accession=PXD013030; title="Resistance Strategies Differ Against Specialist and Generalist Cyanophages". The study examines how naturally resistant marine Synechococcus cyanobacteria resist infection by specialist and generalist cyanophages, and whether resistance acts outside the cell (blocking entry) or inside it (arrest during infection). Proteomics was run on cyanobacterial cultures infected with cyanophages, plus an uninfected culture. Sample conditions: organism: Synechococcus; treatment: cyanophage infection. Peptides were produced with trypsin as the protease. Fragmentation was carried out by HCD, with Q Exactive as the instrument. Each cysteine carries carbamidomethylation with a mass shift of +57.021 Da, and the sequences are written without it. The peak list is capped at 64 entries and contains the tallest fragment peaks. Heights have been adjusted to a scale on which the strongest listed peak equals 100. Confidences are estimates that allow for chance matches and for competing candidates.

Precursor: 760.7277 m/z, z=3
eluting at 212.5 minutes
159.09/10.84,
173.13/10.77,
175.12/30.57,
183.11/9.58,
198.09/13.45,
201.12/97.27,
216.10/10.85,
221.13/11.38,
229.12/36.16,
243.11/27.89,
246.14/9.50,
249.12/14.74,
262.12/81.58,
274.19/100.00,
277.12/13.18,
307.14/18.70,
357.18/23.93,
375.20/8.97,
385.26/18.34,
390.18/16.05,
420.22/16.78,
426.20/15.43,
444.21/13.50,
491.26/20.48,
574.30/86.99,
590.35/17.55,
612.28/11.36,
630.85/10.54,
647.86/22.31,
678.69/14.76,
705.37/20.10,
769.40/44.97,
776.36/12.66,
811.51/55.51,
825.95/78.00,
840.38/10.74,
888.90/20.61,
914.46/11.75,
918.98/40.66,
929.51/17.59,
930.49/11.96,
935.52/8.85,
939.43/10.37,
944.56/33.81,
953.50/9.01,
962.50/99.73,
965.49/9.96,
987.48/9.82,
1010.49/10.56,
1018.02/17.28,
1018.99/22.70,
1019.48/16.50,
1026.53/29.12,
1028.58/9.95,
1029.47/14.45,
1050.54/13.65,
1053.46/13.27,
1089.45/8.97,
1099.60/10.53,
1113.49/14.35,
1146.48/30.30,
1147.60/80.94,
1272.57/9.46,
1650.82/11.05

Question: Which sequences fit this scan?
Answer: DLQSWLQDDRPDPLLVDVR
Conf.: confident
Other contenders: none in contention

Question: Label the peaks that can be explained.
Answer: 175.12 (y1), 274.19 (y2), 811.51 (y7), 590.35 (y10++), 647.86 (y11++), 705.37 (y12++), 769.40 (y13++), 825.95 (y14++), 918.98 (y15++), 962.50 (y16++), 1026.53 (y17++), 229.12 (b2), 357.18 (b3), 444.21 (b4), 953.50 (y16-H2O++), 1018.02 (y17-NH3++), 426.20 (b4-H2O), 612.28 (b5-H2O), 201.12 (a2), 198.09 (int(QS-H2O)), 216.10 (int(QS)), 159.09 (Imm-W)

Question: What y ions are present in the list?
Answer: y1, y2, y7, y10, y11, y12, y13, y14, y15, y16 and y17.

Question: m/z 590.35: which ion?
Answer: m/z 590.35 is assigned as y10++, that is, the last 10 residues (RPDPLLVDVR), charge 2+.